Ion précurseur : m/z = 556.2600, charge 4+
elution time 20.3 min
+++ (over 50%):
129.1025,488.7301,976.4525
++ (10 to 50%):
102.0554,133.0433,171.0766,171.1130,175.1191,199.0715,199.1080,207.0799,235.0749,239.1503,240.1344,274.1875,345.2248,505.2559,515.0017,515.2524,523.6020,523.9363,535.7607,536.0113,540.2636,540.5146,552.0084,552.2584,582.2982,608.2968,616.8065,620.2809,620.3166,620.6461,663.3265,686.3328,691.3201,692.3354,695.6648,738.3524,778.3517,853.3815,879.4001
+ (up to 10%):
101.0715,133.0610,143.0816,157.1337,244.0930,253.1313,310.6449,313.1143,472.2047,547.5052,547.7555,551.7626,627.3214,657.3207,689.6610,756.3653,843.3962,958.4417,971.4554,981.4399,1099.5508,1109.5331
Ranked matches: {"M(ox)SENLRGADQKPTSADC(cam)AVR": 0.90}
Molecular formula: C87H148N30O34S2; Cleavages seen: 15 of 19; Measured neutral mass: 2221.011 Da; Residues the ladder does not order: L5-R6, G7-D9, Q10-K11
Ion assignments:
mz,ion
101.0715,Imm-Q
102.0554,Imm-E
133.0433,Imm-C(cam)
171.0766,b(2)-CH4SO
171.1130,int. AV
175.1191,y(1)
199.1080,int. PT
207.0799,a(2)
235.0749,b(2)
244.0930,int. EN
253.1313,y(4)++
274.1875,y(2)
310.6449,y(5)++
345.2248,y(3)
472.2047,int. PTSAD
488.7301,y(9)++
505.2559,y(4)
540.2636,parent-CH4SO++++
540.5146,parent-CH4SO++++ isotope
551.7626,parent-H2O++++
552.0084,parent-NH3++++
552.2584,parent-NH3++++ isotope
582.2982,y(16)+++
608.2968,y(11)-NH3++
616.8065,y(11)++
620.2809,y(5)
620.3166,y(17)+++
620.6461,y(17)+++ isotope
663.3265,y(18)+++
691.3201,y(6)
692.3354,y(19)+++
738.3524,y(14)++
778.3517,y(7)
879.4001,y(8)
958.4417,y(9)-H2O
976.4525,y(9)

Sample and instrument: Sample origin: Homo sapiens. Experimental condition: strain: K562; material: nuclear fraction; extract: total protein; method: nanoLC-MS/MS Q Exactive Plus, data-dependent. Digested with trypsin. The fragmentation method was HCD.